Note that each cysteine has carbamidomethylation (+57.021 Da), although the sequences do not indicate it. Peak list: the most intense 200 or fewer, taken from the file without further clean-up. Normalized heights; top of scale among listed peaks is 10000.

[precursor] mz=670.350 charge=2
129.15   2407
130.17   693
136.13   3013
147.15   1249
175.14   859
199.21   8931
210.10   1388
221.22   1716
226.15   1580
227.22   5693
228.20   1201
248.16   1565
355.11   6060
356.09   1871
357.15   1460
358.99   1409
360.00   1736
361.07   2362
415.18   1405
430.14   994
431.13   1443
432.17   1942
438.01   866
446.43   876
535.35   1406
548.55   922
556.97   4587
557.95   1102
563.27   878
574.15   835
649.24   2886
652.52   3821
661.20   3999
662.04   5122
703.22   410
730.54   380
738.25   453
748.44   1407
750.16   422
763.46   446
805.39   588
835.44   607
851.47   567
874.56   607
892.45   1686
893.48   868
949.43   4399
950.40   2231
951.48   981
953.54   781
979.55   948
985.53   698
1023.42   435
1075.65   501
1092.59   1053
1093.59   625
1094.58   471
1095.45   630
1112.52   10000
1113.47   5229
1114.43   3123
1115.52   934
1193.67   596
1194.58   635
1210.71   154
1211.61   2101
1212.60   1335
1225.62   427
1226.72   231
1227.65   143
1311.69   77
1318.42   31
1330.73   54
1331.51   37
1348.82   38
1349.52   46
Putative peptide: KPESCTYLLTK
Certainty: 99%
Alternative assignments: none
Mods: only the fixed ones; Elemental formula: C59H98N14O19S; Intensity explained: 26%; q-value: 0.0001; Measured neutral mass: 1338.685 Da; Stretches of unproven order: S4-C5, Y7-L8
Marked peaks:
355.11,b3
661.20,parent-H2O^2
136.13,immonium Y
129.15,y1-H2O
361.07,y3
1211.61,y10
356.09,b3+i
226.15,b2
248.16,y2
1212.60,y10+i
147.15,y1
1092.59,b9
979.55,b8
985.53,y8
1194.58,y10-NH3
1093.59,b9+i
1075.65,b9-NH3
738.25,y6
703.22,b6

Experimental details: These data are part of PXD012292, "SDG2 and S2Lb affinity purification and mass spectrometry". Taxon: Arabidopsis thaliana. Affinity purification-mass spectrometry was used to identify proteins interacting with the Arabidopsis histone H3K4 methyltransferase SDG2 and the COMPASS-like subunit S2Lb. Immunoprecipitates from myc-SDG2 and S2Lb-GFP expressing seedlings were compared with wild-type seedling controls across biological replicates. Sample conditions: material: seedlings; time: 10 days old. Digestion protease: trypsin. The measurements were made on Orbitrap Fusion. Fragment m/z values are accurate only to about 0.5.